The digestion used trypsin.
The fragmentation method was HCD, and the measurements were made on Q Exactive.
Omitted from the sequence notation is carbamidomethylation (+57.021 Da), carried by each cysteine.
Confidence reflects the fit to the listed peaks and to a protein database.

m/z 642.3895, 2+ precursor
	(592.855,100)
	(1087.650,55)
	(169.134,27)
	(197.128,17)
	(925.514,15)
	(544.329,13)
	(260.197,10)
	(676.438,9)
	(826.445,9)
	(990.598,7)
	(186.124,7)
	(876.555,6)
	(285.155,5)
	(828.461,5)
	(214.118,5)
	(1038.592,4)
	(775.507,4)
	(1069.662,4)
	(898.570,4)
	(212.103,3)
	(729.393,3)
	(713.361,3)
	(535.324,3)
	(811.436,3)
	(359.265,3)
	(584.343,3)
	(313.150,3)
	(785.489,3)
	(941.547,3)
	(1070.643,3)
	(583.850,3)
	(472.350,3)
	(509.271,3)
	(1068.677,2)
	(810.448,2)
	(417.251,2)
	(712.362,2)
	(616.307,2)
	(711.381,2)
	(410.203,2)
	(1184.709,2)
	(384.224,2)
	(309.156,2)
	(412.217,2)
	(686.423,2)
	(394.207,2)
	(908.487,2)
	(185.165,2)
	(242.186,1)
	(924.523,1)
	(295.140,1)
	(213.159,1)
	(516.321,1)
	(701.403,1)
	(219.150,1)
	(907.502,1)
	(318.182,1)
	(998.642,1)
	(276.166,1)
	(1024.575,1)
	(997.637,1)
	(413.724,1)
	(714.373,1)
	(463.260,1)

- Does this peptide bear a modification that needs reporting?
  No, there is none to report.

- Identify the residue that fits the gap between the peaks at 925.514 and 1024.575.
  The difference is 99.061, which corresponds to valine (V), residue mass 99.068.

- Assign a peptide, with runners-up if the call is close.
  1. VPPNTVGFLVIK (99%)

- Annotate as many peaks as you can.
  169.134 a2
185.165 int LV-CO
197.128 b2
212.103 int PN
213.159 int LV
242.186 y2-H2O
260.197 y2
295.140 int PNT-H2O
309.156 int PPN
313.150 int PNT
318.182 int GFL
359.265 y3
410.203 int PPNT
412.217 int PNTV
417.251 int VGFL
472.350 y4
509.271 b5
535.324 y10-H2O++
544.329 y10++
583.850 y11-H2O++
584.343 y11-NH3++
592.855 y11++
616.307 int PNTVGF
676.438 y6
775.507 y7
876.555 y8
907.502 b9-H2O
908.487 b9-NH3
925.514 b9
990.598 y9
1024.575 b10
1087.650 y10
1184.709 y11
Probably co-isolated: NVAVIVAQQVLK/2 at m/z 641.40, with b2 214.118, b3 285.155, b4 384.224, y6 686.423, y7 785.489, y8 898.570, y9 997.637, y10 1068.677